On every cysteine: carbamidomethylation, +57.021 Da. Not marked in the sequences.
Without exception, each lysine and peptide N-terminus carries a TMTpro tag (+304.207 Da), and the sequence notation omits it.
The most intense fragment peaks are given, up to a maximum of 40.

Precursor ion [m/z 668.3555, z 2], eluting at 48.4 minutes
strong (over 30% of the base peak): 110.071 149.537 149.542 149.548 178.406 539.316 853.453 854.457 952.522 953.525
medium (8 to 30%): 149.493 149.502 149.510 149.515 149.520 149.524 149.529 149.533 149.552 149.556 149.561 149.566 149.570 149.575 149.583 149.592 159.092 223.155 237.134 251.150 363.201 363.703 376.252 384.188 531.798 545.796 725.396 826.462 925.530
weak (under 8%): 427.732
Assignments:
imm. H: 110.071
imm. W: 159.092
b1: 376.252
y3: 384.188
b2: 539.316
b3: 725.396
b4: 853.453
b5: 952.522
Proposed peptide: AYWQVHLD 98%
Modified residues: only the fixed ones
Elemental formula: C57[13C]7H91N13[15N]2O16
Calculated mass: 1334.6944 Da
Mass error: +1.5 ppm
Intensity explained: 28%
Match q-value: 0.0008
Protein match: Cathepsin D (CTSD, P07339)
Protein positions: 268-275
Neutral mass: 1334.696 Da
Stretches of unproven order: H6-D8

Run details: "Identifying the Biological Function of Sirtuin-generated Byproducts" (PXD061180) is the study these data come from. The sample was sourced from Homo sapiens. Sample details: strain: HCT116; material: cell lysate; extract: soluble fraction after 48-58 °C heat gradient; multiplexed treatments: water control, O-acetyl-ADP-ribose, ADP-ribose, nicotinamide, NAD, AMP (1 mM each). Protein cleavage by trypsin. Spectra from Orbitrap Fusion Lumos, fragmentation method HCD.